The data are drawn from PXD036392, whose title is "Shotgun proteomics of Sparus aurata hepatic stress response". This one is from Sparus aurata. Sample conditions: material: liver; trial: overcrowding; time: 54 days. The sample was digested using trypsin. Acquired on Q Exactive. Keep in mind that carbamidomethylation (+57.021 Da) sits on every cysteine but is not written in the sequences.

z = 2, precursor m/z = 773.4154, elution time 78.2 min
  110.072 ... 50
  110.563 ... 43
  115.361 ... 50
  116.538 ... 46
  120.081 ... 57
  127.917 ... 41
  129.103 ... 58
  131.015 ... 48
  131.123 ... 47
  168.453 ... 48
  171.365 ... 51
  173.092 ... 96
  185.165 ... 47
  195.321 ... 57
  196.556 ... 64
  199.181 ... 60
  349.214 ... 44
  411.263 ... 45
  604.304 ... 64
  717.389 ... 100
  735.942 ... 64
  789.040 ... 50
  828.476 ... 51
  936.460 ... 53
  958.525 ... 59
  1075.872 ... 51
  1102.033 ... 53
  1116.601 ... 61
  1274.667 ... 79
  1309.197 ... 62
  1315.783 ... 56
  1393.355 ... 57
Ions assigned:
y5 604.304
y6 +L 717.389
y8 +QL 958.525
y10 +SA 1116.601
y12 +SA 1274.667
b2 +TA 173.092
Possible sequences:
  TAVSASAQLLEQTAR	0.90
Formula: C64H112N20O24 | Calculated monoisotopic mass: 1544.8158 Da | Error: +0.3 ppm | Share of listed intensity explained: 25% | From protein: Dynactin subunit 1 (DCTN1, A0A671VPS1) | Taxon: Sparus aurata